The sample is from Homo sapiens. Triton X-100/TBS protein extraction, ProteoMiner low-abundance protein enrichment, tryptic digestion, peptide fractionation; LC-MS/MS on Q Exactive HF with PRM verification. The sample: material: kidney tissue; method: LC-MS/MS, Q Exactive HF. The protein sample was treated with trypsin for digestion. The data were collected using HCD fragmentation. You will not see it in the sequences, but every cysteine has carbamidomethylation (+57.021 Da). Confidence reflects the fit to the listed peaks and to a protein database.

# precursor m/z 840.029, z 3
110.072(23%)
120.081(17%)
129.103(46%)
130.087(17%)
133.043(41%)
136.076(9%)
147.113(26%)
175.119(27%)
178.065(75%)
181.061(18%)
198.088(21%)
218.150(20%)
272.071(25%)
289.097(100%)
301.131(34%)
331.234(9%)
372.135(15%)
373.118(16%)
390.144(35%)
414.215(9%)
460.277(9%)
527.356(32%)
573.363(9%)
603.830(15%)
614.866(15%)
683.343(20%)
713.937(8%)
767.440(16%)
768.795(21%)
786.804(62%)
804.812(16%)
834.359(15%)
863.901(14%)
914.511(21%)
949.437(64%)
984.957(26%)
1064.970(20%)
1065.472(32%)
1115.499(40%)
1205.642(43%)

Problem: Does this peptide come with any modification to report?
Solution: No, nothing to report.

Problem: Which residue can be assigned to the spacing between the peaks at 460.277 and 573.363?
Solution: Gap 113.086: leucine or isoleucine (L/I), residue mass 113.084.

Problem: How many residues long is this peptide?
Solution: The peptide has 22 residues.

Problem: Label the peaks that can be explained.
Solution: y1 = 147.113 | y2 = 218.150 | y3 = 331.234 | y4 = 460.277 | y5 = 573.363 | y7 = 767.440 | y8 = 914.511 | y11 = 1205.642 | y12++ = 683.343 | y15++ = 863.901 | y17++ = 949.437 | y18++ = 984.957 | y19++ = 1064.970 | y20++ = 1115.499 | b2 = 289.097 | b3 = 390.144 | y1-H2O = 129.103 | y1-NH3 = 130.087 | b2-NH3 = 272.071 | b3-H2O = 372.135 | b3-NH3 = 373.118 | a1 = 133.043 | p-NH3+++ = 834.359 | H immonium = 110.072 | F immonium = 120.081 | y19++ iso1 = 1065.472

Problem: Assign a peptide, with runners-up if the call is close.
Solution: {"CQTCAGNMTECPGHFGHIELAK": 0.99}

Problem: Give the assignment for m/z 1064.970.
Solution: Peak at m/z 1064.970, assigned y19++: the last 19 residues (CAGNMTECPGHFGHIELAK), charge 2+.

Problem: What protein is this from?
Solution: DNA-directed RNA polymerase II subunit RPB1 (POLR2A, P24928), residues 71 to 92.

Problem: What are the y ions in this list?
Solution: y1, y2, y3, y4, y5, y7, y8, y11, y12, y15, y17, y18, y19 and y20.

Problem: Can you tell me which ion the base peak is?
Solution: mz=289.097; ion=b2; description=the first 2 residues (CQ), charge 1+